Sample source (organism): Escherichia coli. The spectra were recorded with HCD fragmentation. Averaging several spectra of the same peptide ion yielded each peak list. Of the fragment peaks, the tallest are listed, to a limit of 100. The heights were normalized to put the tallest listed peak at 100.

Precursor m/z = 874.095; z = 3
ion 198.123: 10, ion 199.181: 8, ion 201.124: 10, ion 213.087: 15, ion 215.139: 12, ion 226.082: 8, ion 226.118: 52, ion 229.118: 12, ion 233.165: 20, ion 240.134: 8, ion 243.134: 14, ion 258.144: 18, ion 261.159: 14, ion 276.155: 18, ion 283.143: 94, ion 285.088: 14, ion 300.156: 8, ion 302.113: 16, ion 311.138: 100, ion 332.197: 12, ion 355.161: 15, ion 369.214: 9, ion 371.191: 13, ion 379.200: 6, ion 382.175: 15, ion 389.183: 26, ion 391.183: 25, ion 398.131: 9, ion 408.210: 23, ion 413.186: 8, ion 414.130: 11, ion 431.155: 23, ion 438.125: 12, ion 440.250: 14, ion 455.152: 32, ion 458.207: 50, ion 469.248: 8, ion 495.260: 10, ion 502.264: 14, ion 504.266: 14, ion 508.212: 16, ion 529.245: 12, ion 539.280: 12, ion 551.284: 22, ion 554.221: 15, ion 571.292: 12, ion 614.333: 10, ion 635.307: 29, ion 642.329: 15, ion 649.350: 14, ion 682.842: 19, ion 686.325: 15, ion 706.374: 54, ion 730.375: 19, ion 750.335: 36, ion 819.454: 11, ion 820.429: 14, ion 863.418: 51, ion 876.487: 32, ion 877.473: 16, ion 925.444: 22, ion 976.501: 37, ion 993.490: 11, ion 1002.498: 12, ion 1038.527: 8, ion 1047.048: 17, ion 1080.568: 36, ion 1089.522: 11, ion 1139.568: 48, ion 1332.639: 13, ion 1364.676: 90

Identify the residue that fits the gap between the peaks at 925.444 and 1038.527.
Between the peaks lies a gap of 113.083, matching leucine or isoleucine (L/I), for which the residue mass is 113.084.

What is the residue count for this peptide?
Peptide length = 22 residues.

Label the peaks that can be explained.
mz,ion
198.123,int. PQ-CO
201.124,int. LD-CO
213.087,int. PD
226.118,int. PQ
229.118,int. LD
233.165,int. FI-CO
258.144,y2-H2O
261.159,int. FI
276.155,y2
283.143,a2
300.156,int. DAL
311.138,b2
332.197,int. FIA
355.161,int. APDA
371.191,int. DALA
389.183,int. PQY
391.183,y3
458.207,b3
495.260,int. YFIA
502.264,int. PQYI
504.266,y4
571.292,b4
614.333,a5
635.307,y5
642.329,b5
682.842,y11++
730.375,int. PQYILD
750.335,y6
863.418,y7
925.444,b8
976.501,y8
1038.527,b9
1139.568,y9
1364.676,y11

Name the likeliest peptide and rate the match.
FYFIAPDALAM[Oxidation]PQYILDMLDEK
Assignment confidence: 0.99

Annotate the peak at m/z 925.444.
That peak, m/z 925.444, is b8: the first 8 residues (FYFIAPDA), charge 1+.

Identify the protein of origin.
Aspartate carbamoyltransferase catalytic subunit (pyrB, P0A786), residues 185 to 206.